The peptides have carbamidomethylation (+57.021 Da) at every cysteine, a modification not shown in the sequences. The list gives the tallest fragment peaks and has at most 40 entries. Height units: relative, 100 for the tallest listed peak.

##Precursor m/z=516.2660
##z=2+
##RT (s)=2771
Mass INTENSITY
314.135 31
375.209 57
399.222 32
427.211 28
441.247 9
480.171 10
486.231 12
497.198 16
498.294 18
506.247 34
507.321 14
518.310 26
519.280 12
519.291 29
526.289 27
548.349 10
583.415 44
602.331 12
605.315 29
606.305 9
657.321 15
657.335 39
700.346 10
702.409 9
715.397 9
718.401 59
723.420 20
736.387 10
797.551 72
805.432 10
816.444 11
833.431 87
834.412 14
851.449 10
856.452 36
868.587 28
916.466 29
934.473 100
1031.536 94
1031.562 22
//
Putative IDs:
  PTDLVMPMK (confident, 99%)
Modified residues: none; Calculated monoisotopic mass: 1030.5191 Da; Mass error: -1.6 ppm; Cleavages seen: 6 of 8; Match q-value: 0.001; Neutral mass: 1030.517 Da; Residues whose order the peaks leave open: P7-K9
Labelled peaks: 375.21 [y(3)] | 506.25 [y(4)] | 605.32 [y(5)] | 718.40 [y(6)] | 833.43 [y(7)] | 934.47 [y(8)] | 314.14 [b(3)] | 427.21 [b(4)] | 526.29 [b(5)] | 657.32 [b(6)] | 916.47 [y(8)-H2O] | 399.22 [a(4)] | 498.29 [a(5)]

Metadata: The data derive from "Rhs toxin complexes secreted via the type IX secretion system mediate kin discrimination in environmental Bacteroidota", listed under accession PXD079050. Taxon: Chryseobacterium nematophagum. Sample details: material: culture supernatant (secreted proteins); time: overnight culture; extract: TCA precipitation. Digestion of the proteins employed trypsin. Which instrument? timsTOF HT.